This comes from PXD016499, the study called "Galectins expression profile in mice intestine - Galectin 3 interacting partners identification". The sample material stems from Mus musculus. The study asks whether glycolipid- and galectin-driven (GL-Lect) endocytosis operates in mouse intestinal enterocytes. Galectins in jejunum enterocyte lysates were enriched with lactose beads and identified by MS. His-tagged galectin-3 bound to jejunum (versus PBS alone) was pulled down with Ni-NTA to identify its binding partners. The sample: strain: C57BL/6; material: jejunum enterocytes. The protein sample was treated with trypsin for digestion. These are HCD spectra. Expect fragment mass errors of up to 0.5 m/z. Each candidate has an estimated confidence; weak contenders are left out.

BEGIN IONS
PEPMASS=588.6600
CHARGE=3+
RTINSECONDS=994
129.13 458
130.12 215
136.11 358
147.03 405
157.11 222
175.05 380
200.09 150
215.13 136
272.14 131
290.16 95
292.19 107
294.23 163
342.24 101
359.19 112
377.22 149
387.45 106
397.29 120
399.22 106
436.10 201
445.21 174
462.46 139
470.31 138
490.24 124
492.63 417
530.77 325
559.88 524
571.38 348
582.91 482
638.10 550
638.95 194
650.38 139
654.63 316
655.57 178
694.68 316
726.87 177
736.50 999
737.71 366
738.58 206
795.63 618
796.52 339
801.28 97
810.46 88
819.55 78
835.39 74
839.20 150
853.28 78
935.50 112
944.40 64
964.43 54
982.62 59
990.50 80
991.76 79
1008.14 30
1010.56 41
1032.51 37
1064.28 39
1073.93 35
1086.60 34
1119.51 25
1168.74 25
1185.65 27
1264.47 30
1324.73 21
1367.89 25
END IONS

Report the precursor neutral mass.
Applying (m/z − 1.00728) × 3 yields 1762.958 Da.

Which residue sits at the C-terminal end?
K, that is, lysine.

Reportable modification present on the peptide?
No, none.

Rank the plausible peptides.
{"SSDSIKRPVTLASQFK": "99%"}

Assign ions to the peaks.
294.23 is y2, 990.50 is y9, 638.10 is y11++, 694.68 is y12++, 492.63 is y13+++, 795.63 is y14++, 530.77 is y14+++, 839.20 is y15++, 559.88 is y15+++, 175.05 is b2, 290.16 is b3, 377.22 is b4, 490.24 is b5, 436.10 is b8++, 129.13 is y1-H2O, 157.11 is b2-H2O, 272.14 is b3-H2O, 359.19 is b4-H2O, 1324.73 is b13-H2O, 726.87 is b14-H2O++, 147.03 is y1 or a2, 582.91 is parent-H2O+++

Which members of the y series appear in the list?
y2, y9, y11, y12, y13, y14 and y15.